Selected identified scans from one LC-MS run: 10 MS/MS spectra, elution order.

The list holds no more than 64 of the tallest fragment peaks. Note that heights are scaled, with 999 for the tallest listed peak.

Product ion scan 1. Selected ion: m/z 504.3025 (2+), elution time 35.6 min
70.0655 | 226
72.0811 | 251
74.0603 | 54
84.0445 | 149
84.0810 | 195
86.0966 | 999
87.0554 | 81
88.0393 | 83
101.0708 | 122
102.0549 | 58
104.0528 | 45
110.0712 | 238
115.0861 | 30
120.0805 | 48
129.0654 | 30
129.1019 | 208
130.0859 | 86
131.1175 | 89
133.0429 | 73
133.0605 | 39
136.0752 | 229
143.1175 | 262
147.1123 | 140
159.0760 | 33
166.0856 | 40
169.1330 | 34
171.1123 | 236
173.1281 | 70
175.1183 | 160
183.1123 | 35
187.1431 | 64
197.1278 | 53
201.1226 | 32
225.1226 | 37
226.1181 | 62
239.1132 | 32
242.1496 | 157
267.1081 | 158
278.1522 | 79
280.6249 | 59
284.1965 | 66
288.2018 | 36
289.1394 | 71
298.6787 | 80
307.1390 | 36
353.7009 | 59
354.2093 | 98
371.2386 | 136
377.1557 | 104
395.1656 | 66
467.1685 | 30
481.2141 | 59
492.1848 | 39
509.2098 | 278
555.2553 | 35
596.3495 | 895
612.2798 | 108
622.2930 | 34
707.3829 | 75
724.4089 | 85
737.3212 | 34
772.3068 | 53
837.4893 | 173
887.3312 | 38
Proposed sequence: AVLQPQPVR, 0.99
Protein match: RAC1 (MEDL_37104, A0A8S3T4B4)
Order taken from the database: A1-V2, P5-Q6, P7-V8
Annotated peaks:
175.12  y1
371.24  y3
596.35  y5
298.68  y5^2
724.41  y6
837.49  y7
171.11  b2
284.20  b3
354.21  y3-17
707.38  y6-17
143.12  a2
169.13  internal-PV-28
197.13  internal-PV
226.12  internal-QP
242.15  internal-LQ
70.07  imm P
72.08  imm V
84.04  imm Q-17
86.10  imm L/I
101.07  imm Q
Further peaks fit a co-eluting peptide: HEQNIDC[Carbamidomethyl]GGGYMK (3+, m/z 503.55): y1 147.11, b2 267.11, y2 278.15, b3 395.17, b4 509.21, y5 555.26, y6 612.28, b5 622.29, b6 737.32, y7 772.31, y8 887.33

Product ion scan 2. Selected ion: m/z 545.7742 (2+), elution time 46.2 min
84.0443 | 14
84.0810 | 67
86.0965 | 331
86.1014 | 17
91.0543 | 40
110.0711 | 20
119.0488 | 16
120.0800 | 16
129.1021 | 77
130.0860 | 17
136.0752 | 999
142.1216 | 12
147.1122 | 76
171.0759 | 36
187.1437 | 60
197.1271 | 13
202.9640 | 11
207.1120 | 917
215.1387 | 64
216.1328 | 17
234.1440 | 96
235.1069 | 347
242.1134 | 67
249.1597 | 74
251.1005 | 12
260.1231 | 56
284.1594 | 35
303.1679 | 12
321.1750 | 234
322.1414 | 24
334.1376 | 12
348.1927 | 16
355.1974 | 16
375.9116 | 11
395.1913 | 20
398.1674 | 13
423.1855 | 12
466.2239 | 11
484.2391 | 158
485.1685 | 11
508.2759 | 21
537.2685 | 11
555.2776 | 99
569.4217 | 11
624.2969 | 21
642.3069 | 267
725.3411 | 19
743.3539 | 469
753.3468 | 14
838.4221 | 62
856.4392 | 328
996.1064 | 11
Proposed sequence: AYLTSAYSSK, 0.99
Order taken from the database: A1-Y2
Annotated peaks:
147.11  y1
234.14  y2
321.18  y3
484.24  y4
555.28  y5
642.31  y6
743.35  y7
856.44  y8
235.11  b2
348.19  b3
129.10  y1-18
130.09  y1-17
216.13  y2-18
303.17  y3-18
466.22  y4-18
624.30  y6-18
725.34  y7-18
838.42  y8-18
207.11  a2
187.14  internal-LT-28
197.13  internal-LT-18
215.14  internal-LT
242.11  internal-TSA-18
251.10  internal-YS
260.12  internal-TSA
322.14  internal-SAY
423.19  internal-TSAY
84.08  imm K-17
86.10  imm L/I
136.08  imm Y

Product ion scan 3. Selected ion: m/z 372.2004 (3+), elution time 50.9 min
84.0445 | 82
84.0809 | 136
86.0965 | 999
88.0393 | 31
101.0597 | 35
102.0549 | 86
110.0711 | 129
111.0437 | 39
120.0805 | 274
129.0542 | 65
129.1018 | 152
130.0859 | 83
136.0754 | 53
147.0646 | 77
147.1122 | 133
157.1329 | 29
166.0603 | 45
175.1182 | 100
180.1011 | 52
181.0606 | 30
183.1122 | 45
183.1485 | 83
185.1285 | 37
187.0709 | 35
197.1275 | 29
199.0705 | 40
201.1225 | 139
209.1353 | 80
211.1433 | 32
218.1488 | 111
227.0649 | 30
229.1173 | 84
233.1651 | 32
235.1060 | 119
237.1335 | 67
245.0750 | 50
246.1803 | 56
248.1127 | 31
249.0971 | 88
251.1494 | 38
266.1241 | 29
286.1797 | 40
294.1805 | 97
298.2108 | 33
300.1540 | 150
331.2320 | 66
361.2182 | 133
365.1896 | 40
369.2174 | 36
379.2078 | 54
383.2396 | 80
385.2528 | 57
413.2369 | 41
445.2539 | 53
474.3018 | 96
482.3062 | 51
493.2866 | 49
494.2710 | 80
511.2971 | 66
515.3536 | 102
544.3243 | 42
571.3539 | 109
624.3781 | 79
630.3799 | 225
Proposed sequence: VEDFIQHVK, 0.99
Protein match: protein-tyrosine-phosphatase (MEDL_35517, A0A8S3SVN4)
Order taken from the database: V1-E2, D3-F4
Annotated peaks:
147.11  y1
246.18  y2
383.24  y3
511.30  y4
624.38  y5
229.12  b2
129.10  y1-18
130.09  y1-17
493.29  y4-18
494.27  y4-17
201.12  a2
365.19  internal-QHV
379.21  internal-IQH
84.04  imm E-18
84.08  imm K-17
86.10  imm L/I
88.04  imm D
102.05  imm E
110.07  imm H
120.08  imm F

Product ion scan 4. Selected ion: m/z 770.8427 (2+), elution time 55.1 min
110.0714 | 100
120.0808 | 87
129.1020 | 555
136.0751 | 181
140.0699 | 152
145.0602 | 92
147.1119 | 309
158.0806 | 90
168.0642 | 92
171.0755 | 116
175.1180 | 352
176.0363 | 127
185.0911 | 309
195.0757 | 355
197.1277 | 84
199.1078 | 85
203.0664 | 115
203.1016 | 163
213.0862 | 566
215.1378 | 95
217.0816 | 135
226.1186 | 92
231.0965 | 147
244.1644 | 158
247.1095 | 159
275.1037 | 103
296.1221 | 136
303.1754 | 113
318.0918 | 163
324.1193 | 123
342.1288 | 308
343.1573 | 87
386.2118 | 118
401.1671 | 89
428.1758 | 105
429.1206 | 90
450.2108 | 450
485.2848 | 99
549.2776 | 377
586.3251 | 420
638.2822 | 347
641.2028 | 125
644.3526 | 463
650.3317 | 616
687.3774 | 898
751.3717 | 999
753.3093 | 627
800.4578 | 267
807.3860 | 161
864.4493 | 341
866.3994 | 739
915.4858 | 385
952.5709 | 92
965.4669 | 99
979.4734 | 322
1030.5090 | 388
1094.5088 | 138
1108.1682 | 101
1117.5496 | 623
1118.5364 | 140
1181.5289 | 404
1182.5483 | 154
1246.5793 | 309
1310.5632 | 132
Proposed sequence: ETESDDLTTVM[Oxidation]QR, 0.99
Order taken from the database: E1-T2
Annotated peaks:
175.12  y1
303.18  y2
450.21  y3
549.28  y4
650.33  y5
751.37  y6
864.45  y7
979.47  y8
1094.51  y9
1181.53  y10
1310.56  y11
231.10  b2
386.21  y3-64
586.33  y5-64
687.38  y6-64
800.46  y7-64
915.49  y8-64
1030.51  y9-64
1246.58  y11-64
213.09  b2-18
342.13  b3-18
203.10  a2
318.09  internal-SDD

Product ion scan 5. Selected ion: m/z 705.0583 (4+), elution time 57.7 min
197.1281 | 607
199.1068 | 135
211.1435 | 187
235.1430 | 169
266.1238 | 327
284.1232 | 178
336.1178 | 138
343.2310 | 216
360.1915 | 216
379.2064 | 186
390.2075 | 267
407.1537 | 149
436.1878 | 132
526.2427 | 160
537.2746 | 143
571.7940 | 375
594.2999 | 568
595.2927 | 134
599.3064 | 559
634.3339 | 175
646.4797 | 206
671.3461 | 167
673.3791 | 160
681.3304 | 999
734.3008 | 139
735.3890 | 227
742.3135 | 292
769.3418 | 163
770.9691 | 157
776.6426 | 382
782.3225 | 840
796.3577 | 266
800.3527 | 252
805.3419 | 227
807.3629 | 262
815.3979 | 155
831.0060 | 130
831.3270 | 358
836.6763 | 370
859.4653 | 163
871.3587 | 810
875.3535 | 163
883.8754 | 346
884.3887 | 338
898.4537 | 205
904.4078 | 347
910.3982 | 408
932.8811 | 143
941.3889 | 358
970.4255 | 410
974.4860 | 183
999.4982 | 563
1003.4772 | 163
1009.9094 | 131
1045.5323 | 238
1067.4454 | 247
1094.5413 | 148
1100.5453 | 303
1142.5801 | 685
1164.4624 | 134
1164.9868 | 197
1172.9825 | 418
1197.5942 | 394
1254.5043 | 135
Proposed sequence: LPVYPDNHDNDRQNNDNDSGFSQR, 0.99
Protein match: OCIA domain-containing protein (MEDL_19225, A0A8S3R6L1)
Order taken from the database: L1-P2, P5-N7, N10-D11, R12-D16, S22-R24
Annotated peaks:
390.21  y3
537.27  y4
594.30  y5
681.33  y6
796.36  y7
910.40  y8
769.34  y13^2
883.88  y15^2
941.39  y16^2
1009.91  y17^2
1172.98  y20^2
782.32  y20^3
1254.50  y21^2
836.68  y21^3
211.14  b2
526.24  b9^2
875.35  y15-17^2
932.88  y16-17^2
1164.46  y20-17^2
360.19  internal-PVY
407.15  internal-DSGF

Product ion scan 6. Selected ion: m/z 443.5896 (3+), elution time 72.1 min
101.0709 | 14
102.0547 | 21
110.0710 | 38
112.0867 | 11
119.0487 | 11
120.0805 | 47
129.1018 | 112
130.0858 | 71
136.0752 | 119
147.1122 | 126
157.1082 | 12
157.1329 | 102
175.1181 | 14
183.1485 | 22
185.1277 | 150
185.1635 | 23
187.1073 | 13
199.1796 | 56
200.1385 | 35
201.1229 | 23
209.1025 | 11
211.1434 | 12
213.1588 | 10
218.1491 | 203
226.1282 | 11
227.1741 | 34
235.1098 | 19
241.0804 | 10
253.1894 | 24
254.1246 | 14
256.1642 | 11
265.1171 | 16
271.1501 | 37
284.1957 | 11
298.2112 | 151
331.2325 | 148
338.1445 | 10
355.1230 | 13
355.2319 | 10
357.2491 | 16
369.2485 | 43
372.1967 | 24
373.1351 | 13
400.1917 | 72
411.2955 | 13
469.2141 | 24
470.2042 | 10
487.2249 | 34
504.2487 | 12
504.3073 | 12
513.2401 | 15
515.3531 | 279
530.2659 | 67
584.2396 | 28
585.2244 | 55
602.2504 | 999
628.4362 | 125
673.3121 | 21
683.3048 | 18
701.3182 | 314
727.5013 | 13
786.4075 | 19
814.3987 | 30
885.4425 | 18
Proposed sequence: RNESDVIAIIAK, 0.99
Order taken from the database: R1-N2
Annotated peaks:
147.11  y1
218.15  y2
331.23  y3
515.35  y5
628.44  y6
727.50  y7
271.15  b2
400.19  b3
487.22  b4
602.25  b5
701.32  b6
814.40  b7
885.44  b8
129.10  y1-18
130.09  y1-17
200.14  y2-18
201.12  y2-17
254.12  b2-17
469.21  b4-18
235.11  b4-18^2
584.24  b5-18
585.22  b5-17
683.30  b6-18
372.20  a3
786.41  a7
157.13  internal-IA-28
185.13  internal-IA
185.16  internal-VI-28
199.18  internal-II-28
213.16  internal-VI
227.17  internal-II
284.20  internal-VIA
298.21  internal-IAI
369.25  internal-AIIA
411.30  internal-IAII
102.05  imm E
112.09  imm R-17

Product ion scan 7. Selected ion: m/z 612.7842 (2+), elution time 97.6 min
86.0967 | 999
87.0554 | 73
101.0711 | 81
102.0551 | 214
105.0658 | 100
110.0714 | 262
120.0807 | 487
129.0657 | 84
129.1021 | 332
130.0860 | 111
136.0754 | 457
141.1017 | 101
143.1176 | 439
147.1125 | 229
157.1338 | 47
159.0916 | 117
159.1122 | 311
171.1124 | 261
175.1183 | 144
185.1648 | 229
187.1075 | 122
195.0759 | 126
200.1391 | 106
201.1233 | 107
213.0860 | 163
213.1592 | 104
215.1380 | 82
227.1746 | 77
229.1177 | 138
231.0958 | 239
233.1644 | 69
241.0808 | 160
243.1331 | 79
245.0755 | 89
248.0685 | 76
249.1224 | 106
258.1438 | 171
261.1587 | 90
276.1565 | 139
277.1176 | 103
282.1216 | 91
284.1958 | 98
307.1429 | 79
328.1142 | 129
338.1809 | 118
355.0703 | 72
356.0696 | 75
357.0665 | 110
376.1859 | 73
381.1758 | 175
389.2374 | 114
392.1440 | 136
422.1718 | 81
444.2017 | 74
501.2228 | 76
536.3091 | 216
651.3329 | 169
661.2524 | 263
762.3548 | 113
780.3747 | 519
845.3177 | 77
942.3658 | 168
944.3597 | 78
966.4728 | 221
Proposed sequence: EESVEDFLEK, 0.99
Order taken from the database: S3-V4
Annotated peaks:
147.11  y1
276.16  y2
389.24  y3
536.31  y4
651.33  y5
780.37  y6
966.47  y8
129.10  y1-18
130.09  y1-17
258.14  y2-18
762.35  y6-18
241.08  b2-18
328.11  b3-18
102.06  a1
231.10  a2
376.19  internal-DFL
392.14  internal-EDF
86.10  imm L/I
120.08  imm F

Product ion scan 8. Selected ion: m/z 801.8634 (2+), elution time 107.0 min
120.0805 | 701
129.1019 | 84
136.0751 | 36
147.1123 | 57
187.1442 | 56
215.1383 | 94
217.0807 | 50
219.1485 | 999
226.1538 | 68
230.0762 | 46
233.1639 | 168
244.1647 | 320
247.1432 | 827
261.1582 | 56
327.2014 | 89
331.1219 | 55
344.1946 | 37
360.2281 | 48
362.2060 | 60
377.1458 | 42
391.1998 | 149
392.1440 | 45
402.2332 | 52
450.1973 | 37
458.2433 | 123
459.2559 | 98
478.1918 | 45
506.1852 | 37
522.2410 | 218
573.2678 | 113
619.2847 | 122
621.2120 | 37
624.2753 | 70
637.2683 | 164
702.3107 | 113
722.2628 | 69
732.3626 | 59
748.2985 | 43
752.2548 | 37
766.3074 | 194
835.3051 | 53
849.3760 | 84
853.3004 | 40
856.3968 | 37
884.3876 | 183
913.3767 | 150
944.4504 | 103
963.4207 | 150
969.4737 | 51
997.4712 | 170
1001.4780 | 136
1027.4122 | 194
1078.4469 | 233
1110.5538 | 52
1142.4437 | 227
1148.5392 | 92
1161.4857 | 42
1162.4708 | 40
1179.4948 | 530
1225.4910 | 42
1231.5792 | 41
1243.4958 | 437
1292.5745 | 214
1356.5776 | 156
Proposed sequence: VFITDNFEDMM[Oxidation]PK, 0.98
Protein match: HSP90B (MEDL_30224, A0A8S3SEB5)
Order taken from the database: V1-F2
Annotated peaks:
147.11  y1
244.16  y2
391.20  y3
522.24  y4
637.27  y5
766.31  y6
913.38  y7
1027.41  y8
1142.44  y9
1243.50  y10
1356.58  y11
247.14  b2
360.23  b3
129.10  y1-18
226.15  y2-18
327.20  y3-64
458.24  y4-64
573.27  y5-64
702.31  y6-64
748.30  y6-18
849.38  y7-64
963.42  y8-64
1078.45  y9-64
1179.49  y10-64
1225.49  y10-18
1292.57  y11-64
219.15  a2
187.14  internal-IT-28
215.14  internal-IT
217.08  internal-TD
230.08  internal-DN
233.16  internal-FI-28
261.16  internal-FI
331.12  internal-TDN
344.19  internal-FIT-18
362.21  internal-FIT
377.15  internal-DNF
392.14  internal-FED
478.19  internal-TDNF
506.19  internal-DNFE
120.08  imm F

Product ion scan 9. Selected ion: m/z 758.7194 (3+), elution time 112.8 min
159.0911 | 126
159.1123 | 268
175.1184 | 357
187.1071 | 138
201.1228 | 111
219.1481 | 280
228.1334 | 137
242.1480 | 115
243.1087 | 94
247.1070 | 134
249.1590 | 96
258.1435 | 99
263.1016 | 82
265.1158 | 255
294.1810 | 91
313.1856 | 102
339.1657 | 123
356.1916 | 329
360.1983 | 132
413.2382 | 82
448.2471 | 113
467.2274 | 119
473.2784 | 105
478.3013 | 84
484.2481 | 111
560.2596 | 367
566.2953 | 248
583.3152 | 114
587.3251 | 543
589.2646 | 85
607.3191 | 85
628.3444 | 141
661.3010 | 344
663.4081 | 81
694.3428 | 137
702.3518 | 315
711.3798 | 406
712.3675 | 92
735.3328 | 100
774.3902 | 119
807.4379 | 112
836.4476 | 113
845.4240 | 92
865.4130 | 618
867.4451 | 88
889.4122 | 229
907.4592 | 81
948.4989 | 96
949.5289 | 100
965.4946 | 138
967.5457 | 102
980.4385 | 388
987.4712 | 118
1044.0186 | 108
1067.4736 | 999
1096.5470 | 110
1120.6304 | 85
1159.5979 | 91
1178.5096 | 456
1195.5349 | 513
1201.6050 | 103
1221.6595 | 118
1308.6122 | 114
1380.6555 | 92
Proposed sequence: QNLQVQLAAIQSDYDNLNAR, 0.99
Protein match: Paramyosin (MEDL_24660, A0A8S3RM96)
Order taken from the database: Q1-N2, L7-A9, N18-A19
Annotated peaks:
175.12  y1
360.20  y3
473.28  y4
587.33  y5
702.35  y6
865.41  y7
980.44  y8
1067.47  y9
1195.53  y10
1308.61  y11
243.11  b2
356.19  b3
484.25  b4
583.32  b5
711.38  b6
1178.51  y10-17
589.26  y10-18^2
339.17  b3-17
467.23  b4-17
566.30  b5-17
694.34  b6-17
807.44  b7-17
228.13  internal-NL
242.15  internal-LQ
313.19  internal-QLA

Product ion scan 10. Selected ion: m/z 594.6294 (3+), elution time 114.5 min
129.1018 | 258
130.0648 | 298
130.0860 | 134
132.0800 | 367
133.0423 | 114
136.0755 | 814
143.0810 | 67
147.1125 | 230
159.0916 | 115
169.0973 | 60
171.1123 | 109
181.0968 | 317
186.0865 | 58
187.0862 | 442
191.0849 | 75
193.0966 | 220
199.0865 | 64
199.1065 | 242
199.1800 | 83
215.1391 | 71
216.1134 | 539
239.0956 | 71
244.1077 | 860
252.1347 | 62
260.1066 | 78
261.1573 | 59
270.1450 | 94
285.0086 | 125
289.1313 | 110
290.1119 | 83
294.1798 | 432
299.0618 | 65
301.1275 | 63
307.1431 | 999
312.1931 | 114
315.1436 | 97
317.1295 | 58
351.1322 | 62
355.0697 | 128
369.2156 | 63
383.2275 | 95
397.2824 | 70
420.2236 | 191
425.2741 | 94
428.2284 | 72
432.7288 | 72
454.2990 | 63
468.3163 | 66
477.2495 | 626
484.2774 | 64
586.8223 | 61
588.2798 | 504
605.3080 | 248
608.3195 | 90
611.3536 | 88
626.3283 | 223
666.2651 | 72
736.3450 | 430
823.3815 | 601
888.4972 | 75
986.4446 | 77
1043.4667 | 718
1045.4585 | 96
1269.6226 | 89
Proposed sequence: GWAPTLIGYSMQGIC[Carbamidomethyl]K, 0.99
Order taken from the database: G1-W2, P4-T5
Annotated peaks:
147.11  y1
307.14  y2
420.22  y3
477.25  y4
605.31  y5
736.35  y6
823.38  y7
986.44  y8
1043.47  y9
1269.62  y11
244.11  b2
315.14  b3
626.33  b6
129.10  y1-18
130.09  y1-17
289.13  y2-18
290.11  y2-17
588.28  y5-17
608.32  b6-18
216.11  a2
169.10  internal-AP
171.11  internal-IG
181.10  internal-PT-18
186.09  internal-QG
199.11  internal-PT
215.14  internal-TL
252.13  internal-APT-18
260.11  internal-MQ
270.15  internal-APT
294.18  internal-PTL-18
312.19  internal-PTL
317.13  internal-MQG
383.23  internal-APTL
425.27  internal-PTLI
133.04  imm C(cam)
136.08  imm Y
159.09  imm W

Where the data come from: Biological source: Mytilus edulis. Sample details: material: digestive gland mitochondria; extract: phosphoprotein enrichment; treatment: normoxic control. Protease used: trypsin. What were the spectra measured on? Q Exactive.